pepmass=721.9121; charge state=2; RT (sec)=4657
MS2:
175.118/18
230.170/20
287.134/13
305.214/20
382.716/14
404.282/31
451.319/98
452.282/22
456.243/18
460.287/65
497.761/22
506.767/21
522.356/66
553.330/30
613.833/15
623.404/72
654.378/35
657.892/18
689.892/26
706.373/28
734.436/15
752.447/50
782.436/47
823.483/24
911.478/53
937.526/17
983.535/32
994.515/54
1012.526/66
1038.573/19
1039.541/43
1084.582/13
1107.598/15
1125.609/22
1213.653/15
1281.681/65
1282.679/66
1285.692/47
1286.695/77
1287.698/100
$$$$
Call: [+304.2071]-VYTISDTIAR (confidence 0.90)
Modified residues: a TMTpro tag on the N-terminus
Chemical formula: C58[13C]7H108N14[15N]2O20
Monoisotopic mass: 1441.8101 Da
Matched intensity: 15%
Backbone bonds with an ion: 4 of 9
From protein: Leucine--tRNA ligase, mitochondrial (LARS2, Q15031)
Protein's organism: Homo sapiens
Neutral mass: 1441.810 Da
Residues whose order the peaks leave open: Y2-D6, I8-A9
Peak identities: 175.118 y1; 305.214 intact tag; 404.282 b1; 460.287 y4; 983.535 b6; 1039.541 y9; 1084.582 b7

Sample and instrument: Sample organism: Homo sapiens. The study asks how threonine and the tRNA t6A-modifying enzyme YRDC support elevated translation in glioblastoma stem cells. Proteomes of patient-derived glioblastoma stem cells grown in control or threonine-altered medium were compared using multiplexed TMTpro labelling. Digestion protease: trypsin. Recorded with HCD fragmentation (instrument: Orbitrap Fusion Lumos).